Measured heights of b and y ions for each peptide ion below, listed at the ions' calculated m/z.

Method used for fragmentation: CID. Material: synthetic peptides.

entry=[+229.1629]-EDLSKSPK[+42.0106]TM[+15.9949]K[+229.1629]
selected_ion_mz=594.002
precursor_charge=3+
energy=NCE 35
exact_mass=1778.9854
ProductMz,Rel. Int. %,label
312.683,5,y3(2+)
376.276,9,y1
397.736,2,y4(2+)
446.262,100,y5(2+)
489.778,20,y6(2+)
493.771,1,b7(2+)
523.311,13,y2
578.824,6,b8(2+)
624.359,27,y3
629.348,4,b9(2+)
702.866,2,b10(2+)
794.464,4,y4
802.451,7,b5
889.483,21,b6
891.517,14,y5
978.549,3,y6
986.536,2,b7
END

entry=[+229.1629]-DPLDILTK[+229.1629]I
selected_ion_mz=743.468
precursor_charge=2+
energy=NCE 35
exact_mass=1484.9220
ProductMz,Rel. Int. %,label
345.197,50,b1
442.250,8,b2
489.360,13,y2
555.334,7,b3
571.373,6,y8(2+)
590.407,17,y3
670.361,84,b4
677.921,100,b8(2+)
703.492,25,y4
783.445,13,b5
816.576,63,y5
896.529,11,b6
931.603,8,y6
997.577,7,b7
1044.687,2,y7
1141.739,65,y8
END

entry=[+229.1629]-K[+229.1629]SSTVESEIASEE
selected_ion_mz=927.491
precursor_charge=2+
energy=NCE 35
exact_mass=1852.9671
ProductMz,Rel. Int. %,label
435.172,1,y4
545.829,16,b6(2+)
548.256,1,y5
587.428,4,b1
589.345,11,b7(2+)
653.866,100,b8(2+)
674.460,1,b2
710.408,88,b9(2+)
745.927,86,b10(2+)
761.492,1,b3
789.443,31,b11(2+)
853.964,43,b12(2+)
862.540,5,b4
961.608,6,b5
1090.651,11,b6
1177.683,3,b7
1306.725,11,b8
1419.810,7,b9
1490.847,3,b10
END

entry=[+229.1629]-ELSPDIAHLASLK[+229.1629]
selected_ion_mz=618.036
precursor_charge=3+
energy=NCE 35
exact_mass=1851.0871
ProductMz,Rel. Int. %,label
359.213,2,b1
376.276,30,y1
449.290,14,y6(2+)
484.808,2,y7(2+)
489.360,15,y2
541.350,18,y8(2+)
546.798,100,b8(2+)
559.329,4,b3
576.392,44,y3
598.864,4,y9(2+)
603.340,78,b9(2+)
638.859,40,b10(2+)
647.429,82,y4
682.375,13,b11(2+)
738.917,4,b12(2+)
747.448,3,y12(2+)
760.513,30,y5
771.409,25,b5
884.493,8,b6
897.572,4,y6
955.530,42,b7
END

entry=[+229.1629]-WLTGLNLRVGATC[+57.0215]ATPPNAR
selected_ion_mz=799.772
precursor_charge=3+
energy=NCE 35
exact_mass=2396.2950
ProductMz,Rel. Int. %,label
416.250,26,b1
443.714,2,y8(2+)
457.252,7,y4
494.237,12,y9(2+)
529.334,24,b2
554.305,38,y5
558.267,5,y11(2+)
592.361,29,b8(2+)
630.381,17,b3
641.895,5,b9(2+)
655.352,14,y6
670.406,12,b10(2+)
685.852,12,y13(2+)
687.403,21,b4
705.925,14,b11(2+)
726.389,19,y7
742.394,26,y14(2+)
756.448,12,b12(2+)
836.464,31,b13(2+)
855.957,10,y16(2+)
871.982,19,b14(2+)
884.468,33,y17(2+)
886.420,19,y8
914.530,43,b6
922.506,93,b15(2+)
934.992,88,y18(2+)
971.033,7,b16(2+)
987.468,12,y9
991.534,100,y19(2+)
1019.559,5,b17(2+)
1027.614,24,b7
1058.505,10,y10
1076.580,24,b18(2+)
1112.099,21,b19(2+)
1115.526,19,y11
1214.595,19,y12
1282.783,2,b9
END

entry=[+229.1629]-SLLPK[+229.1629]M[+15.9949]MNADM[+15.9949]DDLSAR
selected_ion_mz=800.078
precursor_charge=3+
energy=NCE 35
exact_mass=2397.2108
ProductMz,Rel. Int. %,label
446.272,100,y4
543.370,33,b3
561.299,67,y5
788.436,67,b10(2+)
823.361,33,y7
919.467,67,b12(2+)
928.431,33,y14(2+)
976.980,100,b13(2+)
END

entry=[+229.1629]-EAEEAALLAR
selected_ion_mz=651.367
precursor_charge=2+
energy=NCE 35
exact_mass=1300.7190
ProductMz,Rel. Int. %,label
246.156,3,y2
272.184,3,y5(2+)
359.240,27,y3
430.250,12,b2
472.324,12,y4
543.361,10,y5
559.292,32,b3
614.398,46,y6
688.335,34,b4
743.441,29,y7
759.372,25,b5
830.409,67,b6
872.484,16,y8
943.521,100,y9
1056.578,25,b8
1127.615,21,b9
END

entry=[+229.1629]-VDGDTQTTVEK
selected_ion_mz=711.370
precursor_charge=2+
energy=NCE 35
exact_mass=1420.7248
ProductMz,Rel. Int. %,label
276.155,15,y2
329.239,10,b1
375.224,18,y3
444.266,36,b2
476.271,15,y4
489.741,10,y9(2+)
501.287,26,b3
577.319,15,y5
616.314,100,b4
705.378,21,y6
717.362,10,b5
806.425,90,y7
845.420,21,b6
921.452,15,y8
946.468,18,b7
978.474,23,y9
1047.516,26,b8
1093.501,13,y10
1146.584,49,b9
1275.627,38,b10
END

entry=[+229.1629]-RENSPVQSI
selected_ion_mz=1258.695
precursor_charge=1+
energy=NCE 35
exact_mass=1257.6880
ProductMz,Rel. Int. %,label
386.271,27,b1
515.314,36,b2
543.314,13,y5
629.357,43,b3
630.346,14,y6
716.389,24,b4
813.442,3,b5
912.510,49,b6
1040.569,66,b7
1127.601,100,b8
END

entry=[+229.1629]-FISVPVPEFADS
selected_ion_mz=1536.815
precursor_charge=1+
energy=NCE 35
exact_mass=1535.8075
ProductMz,Rel. Int. %,label
490.323,15,b2
577.355,37,b3
665.278,32,y6
676.423,84,b4
773.476,9,b5
861.399,33,y8
872.544,93,b6
960.467,5,y9
1047.499,3,y10
1098.640,16,b8
1160.583,2,y11
1245.708,18,b9
1316.745,19,b10
1431.772,100,b11
END

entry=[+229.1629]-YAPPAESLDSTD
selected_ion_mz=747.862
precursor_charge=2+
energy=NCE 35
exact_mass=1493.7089
ProductMz,Rel. Int. %,label
235.092,1,y2
322.124,3,y3
393.234,7,b1
437.151,3,y4
464.271,36,b2
550.235,3,y5
561.323,1,b3
637.268,12,y6
658.376,8,b4
729.413,100,b5
766.310,4,y7
858.456,28,b6
945.488,7,b7
1031.453,29,y10
1058.572,16,b8
1102.490,4,y11
1173.599,11,b9
1260.631,5,b10
END

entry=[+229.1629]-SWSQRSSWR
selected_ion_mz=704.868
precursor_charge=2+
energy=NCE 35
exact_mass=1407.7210
ProductMz,Rel. Int. %,label
317.202,21,b1
361.198,14,y2
437.740,14,b5(2+)
448.230,14,y3
503.282,21,b2
524.772,14,b7(2+)
535.262,50,y4
546.770,36,y8(2+)
590.314,29,b3
617.812,100,b8(2+)
718.372,14,b4
819.422,7,y6
874.473,29,b5
906.454,7,y7
961.505,14,b6
1048.537,14,b7
1092.533,7,y8
1234.617,79,b8
END